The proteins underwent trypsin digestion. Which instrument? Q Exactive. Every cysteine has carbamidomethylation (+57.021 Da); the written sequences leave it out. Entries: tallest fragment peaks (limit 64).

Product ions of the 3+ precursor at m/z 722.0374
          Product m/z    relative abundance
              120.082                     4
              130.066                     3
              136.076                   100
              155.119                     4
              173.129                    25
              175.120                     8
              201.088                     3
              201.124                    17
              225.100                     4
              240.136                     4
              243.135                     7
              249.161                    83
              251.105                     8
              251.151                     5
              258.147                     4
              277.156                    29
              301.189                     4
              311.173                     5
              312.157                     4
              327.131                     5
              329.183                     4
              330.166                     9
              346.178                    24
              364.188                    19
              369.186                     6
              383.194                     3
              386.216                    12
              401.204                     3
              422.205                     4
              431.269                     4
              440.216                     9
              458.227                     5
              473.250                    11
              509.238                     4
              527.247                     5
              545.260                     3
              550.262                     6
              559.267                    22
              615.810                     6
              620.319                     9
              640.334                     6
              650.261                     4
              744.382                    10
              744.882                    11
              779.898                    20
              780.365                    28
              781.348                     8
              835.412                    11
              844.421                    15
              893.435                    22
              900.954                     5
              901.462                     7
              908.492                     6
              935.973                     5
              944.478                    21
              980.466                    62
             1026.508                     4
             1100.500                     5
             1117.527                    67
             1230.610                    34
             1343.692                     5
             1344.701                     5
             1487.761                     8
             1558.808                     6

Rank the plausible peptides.
LYSLEAGSIIHSLCFSPNR
Certainty: very high, 99%

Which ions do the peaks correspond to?
mz,ion
120.082,F immonium
136.076,Y immonium
173.129,internal SL-CO
175.120,y1
201.088,internal EA
201.124,internal SL
225.100,internal HS
240.136,internal GSI-H2O
243.135,internal LE
249.161,a2
251.105,internal YS
251.151,internal IH
258.147,internal GSI
277.156,b2
312.157,internal SLE-H2O
329.183,internal AGSI
330.166,internal SLE
346.178,b3-H2O
364.188,b3
369.186,y3-NH3
386.216,y3
401.204,internal SLEA
473.250,y4
550.262,y9-H2O++
559.267,y9++
615.810,y10++
620.319,y5
744.382,y13++
744.882,y13++ isotope
779.898,y14++
835.412,y15-H2O++
844.421,y15++
893.435,y7
900.954,y16++
901.462,y16++ isotope
935.973,y17-NH3++
944.478,y17++
980.466,y8
1100.500,y9-NH3
1117.527,y9
1230.610,y10
1343.692,y11
1344.701,y11 isotope
1487.761,y13

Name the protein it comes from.
Small ribosomal subunit protein RACK1y (RACK1B, Q9C4Z6), residues 228 to 246; the same sequence is also encoded elsewhere (other genes: 3).